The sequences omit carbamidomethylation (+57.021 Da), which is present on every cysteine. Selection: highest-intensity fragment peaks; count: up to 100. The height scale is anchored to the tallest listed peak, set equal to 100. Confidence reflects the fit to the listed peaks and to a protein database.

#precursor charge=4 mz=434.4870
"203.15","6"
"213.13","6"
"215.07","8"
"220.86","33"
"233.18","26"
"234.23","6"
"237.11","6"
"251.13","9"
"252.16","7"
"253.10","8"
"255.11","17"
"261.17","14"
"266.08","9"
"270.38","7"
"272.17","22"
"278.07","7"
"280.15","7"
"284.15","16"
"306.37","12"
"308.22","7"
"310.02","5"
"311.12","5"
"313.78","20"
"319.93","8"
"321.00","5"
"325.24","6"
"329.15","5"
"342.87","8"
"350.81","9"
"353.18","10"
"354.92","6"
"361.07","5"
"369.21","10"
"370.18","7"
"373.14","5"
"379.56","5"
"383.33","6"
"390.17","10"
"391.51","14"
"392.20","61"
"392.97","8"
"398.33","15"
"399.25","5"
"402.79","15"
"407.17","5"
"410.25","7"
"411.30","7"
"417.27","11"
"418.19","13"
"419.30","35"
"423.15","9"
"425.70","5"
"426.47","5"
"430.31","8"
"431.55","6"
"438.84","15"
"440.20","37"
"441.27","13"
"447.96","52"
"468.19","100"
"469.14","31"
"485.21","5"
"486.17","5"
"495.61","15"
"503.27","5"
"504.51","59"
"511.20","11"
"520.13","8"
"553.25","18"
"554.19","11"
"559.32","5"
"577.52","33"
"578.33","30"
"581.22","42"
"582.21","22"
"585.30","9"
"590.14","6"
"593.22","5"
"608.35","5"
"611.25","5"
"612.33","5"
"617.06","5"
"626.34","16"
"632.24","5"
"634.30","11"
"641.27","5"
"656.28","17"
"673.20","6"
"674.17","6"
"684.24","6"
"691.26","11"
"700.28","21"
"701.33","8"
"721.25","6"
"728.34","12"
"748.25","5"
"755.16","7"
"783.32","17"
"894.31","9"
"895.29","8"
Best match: DRPVLFLGHDTSLHK
Match probability: 0.50
Lower-ranked matches: DRPVLFLGHDTSIHK [0.50]
Precursor neutral mass: 1733.919 Da
Assigned peaks (first sequence):
266.08  y2-H2O
272.17  b2
284.15  y2
350.81  y6 2+
369.21  b3
419.30  y7 2+
447.96  y8 2+
468.19  b4
469.14  b4 isotope
504.51  y9 2+
553.25  a5
577.52  y10 2+
581.22  b5
582.21  b5 isotope
585.30  y5
626.34  b11 2+
634.30  y11 2+
700.28  y6
701.33  y6 isotope
728.34  b6
894.31  y8

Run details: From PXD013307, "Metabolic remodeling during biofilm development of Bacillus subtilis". This sample is of Bacillus subtilis subsp. subtilis NCIB 3610 = ATCC 6051 = DSM 10 origin. Experimental condition: strain: NCIB 3610; material: pellicle biofilm cells; time: 32 h. Digestion protease: trypsin. Precursor fragmentation: HCD. Fragment m/z values are accurate only to about 0.5.